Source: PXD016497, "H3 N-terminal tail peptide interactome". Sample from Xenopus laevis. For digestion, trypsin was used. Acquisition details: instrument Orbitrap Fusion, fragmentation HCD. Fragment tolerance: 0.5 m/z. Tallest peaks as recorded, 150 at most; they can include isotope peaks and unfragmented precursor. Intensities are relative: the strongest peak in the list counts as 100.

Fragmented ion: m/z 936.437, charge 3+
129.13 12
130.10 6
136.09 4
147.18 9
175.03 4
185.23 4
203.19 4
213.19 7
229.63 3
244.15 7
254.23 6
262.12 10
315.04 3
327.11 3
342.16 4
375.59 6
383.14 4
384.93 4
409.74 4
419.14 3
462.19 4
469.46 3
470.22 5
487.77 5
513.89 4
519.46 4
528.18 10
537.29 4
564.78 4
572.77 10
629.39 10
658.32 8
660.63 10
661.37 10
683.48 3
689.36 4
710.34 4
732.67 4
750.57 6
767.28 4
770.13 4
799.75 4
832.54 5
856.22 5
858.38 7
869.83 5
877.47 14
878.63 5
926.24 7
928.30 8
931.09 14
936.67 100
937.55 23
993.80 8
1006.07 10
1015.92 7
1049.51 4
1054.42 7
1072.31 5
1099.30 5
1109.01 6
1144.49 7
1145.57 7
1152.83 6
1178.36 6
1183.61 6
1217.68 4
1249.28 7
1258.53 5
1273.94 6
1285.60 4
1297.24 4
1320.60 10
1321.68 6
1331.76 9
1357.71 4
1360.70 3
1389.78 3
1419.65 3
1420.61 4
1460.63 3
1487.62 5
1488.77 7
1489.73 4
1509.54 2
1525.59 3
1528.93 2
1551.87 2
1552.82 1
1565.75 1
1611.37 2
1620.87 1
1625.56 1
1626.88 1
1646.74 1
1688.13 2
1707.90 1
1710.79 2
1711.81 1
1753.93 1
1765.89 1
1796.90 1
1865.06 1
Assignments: [(147.18, "y1"), (262.12, "y2"), (462.19, "y4"), (1054.42, "y9"), (1183.61, "y10"), (1320.60, "y11"), (1419.65, "y12"), (710.34, "y12 2+"), (832.54, "y14 2+"), (869.83, "y23 3+"), (315.04, "b6 2+"), (487.77, "b9 2+"), (537.29, "b10 2+"), (1144.49, "b11"), (572.77, "b11 2+"), (1753.93, "b16"), (877.47, "b16 2+"), (1015.92, "b18 2+"), (1273.94, "b23 2+"), (129.13, "y1-H2O"), (1646.74, "y14-NH3"), (342.16, "b4-NH3"), (528.18, "y9 2+ or b10-H2O 2+"), (629.39, "b6 or b12 2+"), (1145.57, "b11 isotope"), (1321.68, "y11 isotope")]
Rank 1: EAGTRNEESVALMVHEEFGQMSLDK 98%
Modified residues: none; Chemical formula: C117H187N33O43S2; Calculated mass: 2806.2902 Da; Matched intensity: 27%; Cleavages seen: 13 of 24; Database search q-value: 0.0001; Source protein: Transferrin receptor protein 1 (tfrc.L, A0A1L8G9X7); Taxon: Xenopus laevis